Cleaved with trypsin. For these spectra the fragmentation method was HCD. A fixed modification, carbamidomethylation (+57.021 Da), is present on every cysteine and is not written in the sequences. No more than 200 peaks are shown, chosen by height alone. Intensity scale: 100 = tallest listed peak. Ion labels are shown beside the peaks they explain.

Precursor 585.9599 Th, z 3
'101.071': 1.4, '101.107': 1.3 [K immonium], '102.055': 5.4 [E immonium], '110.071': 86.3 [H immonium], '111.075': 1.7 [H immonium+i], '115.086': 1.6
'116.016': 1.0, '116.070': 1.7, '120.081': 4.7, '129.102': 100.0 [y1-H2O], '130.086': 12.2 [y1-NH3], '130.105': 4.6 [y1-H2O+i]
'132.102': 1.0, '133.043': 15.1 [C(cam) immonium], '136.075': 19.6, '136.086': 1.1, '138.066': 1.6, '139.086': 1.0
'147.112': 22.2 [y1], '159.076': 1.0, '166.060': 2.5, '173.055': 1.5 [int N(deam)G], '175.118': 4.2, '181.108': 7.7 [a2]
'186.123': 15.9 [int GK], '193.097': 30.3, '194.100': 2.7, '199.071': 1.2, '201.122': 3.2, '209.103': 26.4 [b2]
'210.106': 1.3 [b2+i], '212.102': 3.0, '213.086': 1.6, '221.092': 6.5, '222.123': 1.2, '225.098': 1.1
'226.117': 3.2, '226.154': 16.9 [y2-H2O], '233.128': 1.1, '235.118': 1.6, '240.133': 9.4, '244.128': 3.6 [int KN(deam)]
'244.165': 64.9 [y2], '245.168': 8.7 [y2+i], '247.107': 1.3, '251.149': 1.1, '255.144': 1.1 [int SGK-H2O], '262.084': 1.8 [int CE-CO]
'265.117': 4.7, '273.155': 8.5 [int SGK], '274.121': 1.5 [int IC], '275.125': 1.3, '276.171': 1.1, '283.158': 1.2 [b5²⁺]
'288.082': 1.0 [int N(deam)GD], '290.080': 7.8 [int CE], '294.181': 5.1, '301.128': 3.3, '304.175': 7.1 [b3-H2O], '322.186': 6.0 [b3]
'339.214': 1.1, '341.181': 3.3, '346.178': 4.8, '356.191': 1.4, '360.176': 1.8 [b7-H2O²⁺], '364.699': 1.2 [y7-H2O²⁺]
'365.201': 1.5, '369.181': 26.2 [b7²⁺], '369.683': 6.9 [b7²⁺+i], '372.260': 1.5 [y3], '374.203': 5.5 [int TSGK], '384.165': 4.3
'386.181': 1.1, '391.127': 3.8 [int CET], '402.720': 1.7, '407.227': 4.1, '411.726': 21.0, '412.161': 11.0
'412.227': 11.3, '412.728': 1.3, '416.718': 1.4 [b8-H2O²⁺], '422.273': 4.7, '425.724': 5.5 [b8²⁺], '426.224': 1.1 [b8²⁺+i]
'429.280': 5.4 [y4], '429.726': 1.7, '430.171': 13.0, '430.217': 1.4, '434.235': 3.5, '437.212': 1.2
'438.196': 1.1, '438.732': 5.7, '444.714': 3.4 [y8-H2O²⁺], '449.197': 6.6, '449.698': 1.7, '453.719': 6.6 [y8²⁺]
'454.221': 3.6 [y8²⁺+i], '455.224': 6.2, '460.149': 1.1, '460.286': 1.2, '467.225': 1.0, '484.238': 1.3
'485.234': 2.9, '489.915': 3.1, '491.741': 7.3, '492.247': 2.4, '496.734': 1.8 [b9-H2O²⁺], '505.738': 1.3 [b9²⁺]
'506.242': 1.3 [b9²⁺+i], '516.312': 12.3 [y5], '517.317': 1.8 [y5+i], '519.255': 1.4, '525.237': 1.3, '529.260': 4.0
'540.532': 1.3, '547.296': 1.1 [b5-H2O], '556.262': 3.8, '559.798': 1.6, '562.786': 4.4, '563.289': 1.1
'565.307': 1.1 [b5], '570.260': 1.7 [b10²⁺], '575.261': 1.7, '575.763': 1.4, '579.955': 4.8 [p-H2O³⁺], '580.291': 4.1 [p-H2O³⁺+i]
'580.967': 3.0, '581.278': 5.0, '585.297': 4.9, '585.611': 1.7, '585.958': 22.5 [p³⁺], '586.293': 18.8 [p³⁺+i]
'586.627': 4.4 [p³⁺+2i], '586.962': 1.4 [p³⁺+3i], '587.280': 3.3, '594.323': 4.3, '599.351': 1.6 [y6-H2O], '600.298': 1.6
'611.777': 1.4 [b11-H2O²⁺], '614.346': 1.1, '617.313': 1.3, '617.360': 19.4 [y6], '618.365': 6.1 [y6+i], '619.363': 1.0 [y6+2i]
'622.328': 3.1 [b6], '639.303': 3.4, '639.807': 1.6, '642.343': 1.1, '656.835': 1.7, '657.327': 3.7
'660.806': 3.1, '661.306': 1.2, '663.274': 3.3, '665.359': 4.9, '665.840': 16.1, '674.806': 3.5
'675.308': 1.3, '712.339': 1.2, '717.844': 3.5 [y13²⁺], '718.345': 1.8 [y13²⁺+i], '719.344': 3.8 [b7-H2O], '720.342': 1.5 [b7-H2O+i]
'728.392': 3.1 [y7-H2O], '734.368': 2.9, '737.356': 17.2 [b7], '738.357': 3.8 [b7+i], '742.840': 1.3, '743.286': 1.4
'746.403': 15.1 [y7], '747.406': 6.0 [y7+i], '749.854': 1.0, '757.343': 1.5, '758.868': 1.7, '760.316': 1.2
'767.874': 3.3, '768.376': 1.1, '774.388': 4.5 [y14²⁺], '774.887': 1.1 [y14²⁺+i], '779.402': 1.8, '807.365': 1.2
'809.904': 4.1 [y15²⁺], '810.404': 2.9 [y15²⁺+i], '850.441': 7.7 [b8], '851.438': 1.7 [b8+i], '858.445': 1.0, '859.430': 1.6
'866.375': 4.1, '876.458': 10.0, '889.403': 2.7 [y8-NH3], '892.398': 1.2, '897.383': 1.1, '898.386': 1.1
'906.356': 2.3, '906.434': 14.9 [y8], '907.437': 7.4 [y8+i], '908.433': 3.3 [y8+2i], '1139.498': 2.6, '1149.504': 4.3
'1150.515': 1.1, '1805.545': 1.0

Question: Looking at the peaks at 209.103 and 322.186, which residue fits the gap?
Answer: Difference 113.083, in line with leucine or isoleucine (L/I) (residue mass 113.084).

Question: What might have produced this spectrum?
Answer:
1. HALKN(deam)GDICETSGKPK (confidence 0.99)

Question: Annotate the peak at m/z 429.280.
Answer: The ion observed at m/z 429.280 is y4. It represents the last 4 residues (GKPK), charge 1+.

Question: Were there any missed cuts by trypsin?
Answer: Missed after K4; count 1.

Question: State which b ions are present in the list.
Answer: b2, b3, b5, b6, b7, b8, b9 and b10.

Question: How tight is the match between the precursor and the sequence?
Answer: Calculated m/z: 585.9613; error: -2.4 ppm.